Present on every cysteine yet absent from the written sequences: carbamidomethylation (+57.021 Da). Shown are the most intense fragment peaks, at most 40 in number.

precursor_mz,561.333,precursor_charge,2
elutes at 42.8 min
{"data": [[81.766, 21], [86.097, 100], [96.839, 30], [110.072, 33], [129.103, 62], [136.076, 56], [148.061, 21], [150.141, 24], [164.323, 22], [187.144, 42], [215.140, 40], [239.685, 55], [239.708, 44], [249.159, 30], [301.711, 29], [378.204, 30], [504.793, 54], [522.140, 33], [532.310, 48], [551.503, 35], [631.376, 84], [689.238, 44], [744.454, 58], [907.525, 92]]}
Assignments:
| m/z | ion |
|---|---|
| 532.310 | y(4) |
| 631.376 | y(5) |
| 744.454 | y(6) |
| 907.525 | y(7) |
| 504.793 | y(8)++ |
| 215.140 | b(2) |
| 378.204 | b(3) |
| 129.103 | y(1)-H2O |
| 187.144 | a(2) |
| 86.097 | imm. L/I |
| 136.076 | imm. Y |
What it could be: {"ITYLVKEQK": 0.99}
Share of listed intensity explained: 61% | Backbone bonds with an ion: 5 of 8 | Neutral mass: 1120.651 Da

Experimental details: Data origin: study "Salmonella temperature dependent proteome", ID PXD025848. In terms of species, the sample is from Salmonella enterica subsp. enterica serovar Typhimurium str. 14028S. Sample conditions: strain: 14028s (NCTC 12023); genotype: wild type; material: whole cell lysate; treatment: growth temperature 20 °C; medium: LB medium. Protein cleavage by trypsin. Spectra were acquired on Q Exactive.